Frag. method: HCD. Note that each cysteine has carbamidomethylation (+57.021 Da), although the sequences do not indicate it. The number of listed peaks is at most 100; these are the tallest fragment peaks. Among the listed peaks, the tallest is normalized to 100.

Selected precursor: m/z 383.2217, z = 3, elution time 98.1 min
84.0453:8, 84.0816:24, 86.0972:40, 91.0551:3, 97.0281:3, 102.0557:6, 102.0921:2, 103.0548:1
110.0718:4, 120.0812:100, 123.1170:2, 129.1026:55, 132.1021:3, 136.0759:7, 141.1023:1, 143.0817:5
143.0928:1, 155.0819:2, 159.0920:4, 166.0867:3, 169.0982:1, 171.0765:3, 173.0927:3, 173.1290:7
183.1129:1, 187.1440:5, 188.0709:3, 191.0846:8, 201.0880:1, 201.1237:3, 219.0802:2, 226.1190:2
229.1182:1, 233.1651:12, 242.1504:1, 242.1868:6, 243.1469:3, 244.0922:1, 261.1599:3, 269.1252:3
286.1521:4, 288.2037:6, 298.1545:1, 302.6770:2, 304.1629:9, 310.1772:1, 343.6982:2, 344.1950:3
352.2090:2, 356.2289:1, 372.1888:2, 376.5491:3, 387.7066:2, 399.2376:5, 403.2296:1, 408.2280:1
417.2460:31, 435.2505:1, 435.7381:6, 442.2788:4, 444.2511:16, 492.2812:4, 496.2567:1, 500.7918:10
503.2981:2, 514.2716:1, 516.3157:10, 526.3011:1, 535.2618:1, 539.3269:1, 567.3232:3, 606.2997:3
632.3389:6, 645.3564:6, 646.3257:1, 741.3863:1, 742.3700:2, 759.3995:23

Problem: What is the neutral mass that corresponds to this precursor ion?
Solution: Take the m/z, subtract 1.00728, multiply what remains by 3, and you get 1146.643 Da.

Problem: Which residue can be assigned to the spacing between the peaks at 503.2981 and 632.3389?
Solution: A difference of 129.0408 is observed; it matches glutamate (E), residue mass 129.0426.

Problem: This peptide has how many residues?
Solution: Peptide length = 9 residues.

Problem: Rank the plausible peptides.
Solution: FLKNEVERL
Confidence in the match: 99%

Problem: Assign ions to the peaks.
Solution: {"132.1021": "y1", "288.2037": "y2", "417.2460": "y3", "516.3157": "y4", "645.3564": "y5", "759.3995": "y6", "444.2511": "y7^2+", "500.7918": "y8^2+", "261.1599": "b2", "503.2981": "b4", "632.3389": "b5", "399.2376": "y3-H2O", "741.3863": "y6-H2O", "742.3700": "y6-NH3", "435.2505": "y7-H2O^2+", "435.7381": "y7-NH3^2+", "492.2812": "y8-NH3^2+", "243.1469": "b2-H2O", "233.1651": "a2", "201.1237": "int EV-CO", "229.1182": "int EV", "242.1868": "int LK", "244.0922": "int NE", "286.1521": "int ER", "356.2289": "int LKN", "372.1888": "int KNE", "84.0453": "imm. E-H2O", "84.0816": "imm. K-NH3", "86.0972": "imm. L/I", "102.0557": "imm. E", "120.0812": "imm. F"}

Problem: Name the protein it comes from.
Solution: Coiled-coil domain-containing protein 6 (CCDC6, Q16204), residues 264 to 272.